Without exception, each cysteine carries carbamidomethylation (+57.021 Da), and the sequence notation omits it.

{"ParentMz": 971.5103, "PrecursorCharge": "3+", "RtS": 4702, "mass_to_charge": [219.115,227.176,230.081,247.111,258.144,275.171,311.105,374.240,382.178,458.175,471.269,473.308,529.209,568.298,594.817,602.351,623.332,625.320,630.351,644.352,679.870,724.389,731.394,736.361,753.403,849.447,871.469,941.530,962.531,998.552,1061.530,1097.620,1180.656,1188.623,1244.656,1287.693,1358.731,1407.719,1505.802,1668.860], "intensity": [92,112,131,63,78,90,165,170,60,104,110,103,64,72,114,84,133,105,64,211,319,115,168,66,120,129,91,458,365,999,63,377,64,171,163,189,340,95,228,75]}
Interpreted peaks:
mz,ion
275.171,y2+ +QK
374.240,y3+ +V
473.308,y4+ +V
602.351,y5+ +E
731.394,y6+ +E
941.530,y8+ +PI
471.269,y8++
998.552,y9+ +G
1097.620,y10+ +V
1244.656,y11+ +M[Oxidation]
1407.719,y12+ +Y
227.176,b2+ +IL
849.447,b8+
962.531,b9+ +L
1188.623,b11+ +PE
594.817,b11++
1287.693,b12+ +V
644.352,b12++
1358.731,b13+ +A
679.870,b13++
1505.802,b14+ +F
753.403,b14++
1668.860,b15+ +Y
258.144,y2-NH3+
1180.656,y11-CH4SO+
219.115,internal-M[Oxidation]V-CO
247.111,internal-M[Oxidation]V
311.105,internal-YM[Oxidation]
382.178,internal-AFY
458.175,internal-FYM[Oxidation]
529.209,internal-AFYM[Oxidation]
568.298,internal-PIEEV
What it could be:
#1 ILAGELDHLPEVAFYM[Oxidation]VGPIEEVVQK (prob. 99%)
PTMs: oxidation on M16 | Chemical formula: C134H210N30O40S | Calculated mass: 2911.5041 Da | Error: +1.7 ppm | Share of listed intensity explained: 89% | Cleavages seen: 16 of 25 | Organism: Psylliodes chrysocephalus | Neutral mass: 2911.509 Da | Residues the ladder does not order: A3-H8, P10-E11, P19-I20, Q25-K26

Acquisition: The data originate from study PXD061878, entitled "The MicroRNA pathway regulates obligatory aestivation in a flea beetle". Species sampled: Psylliodes chrysocephalus. Proteolytic enzyme: trypsin. Acquisition: HCD on Q Exactive.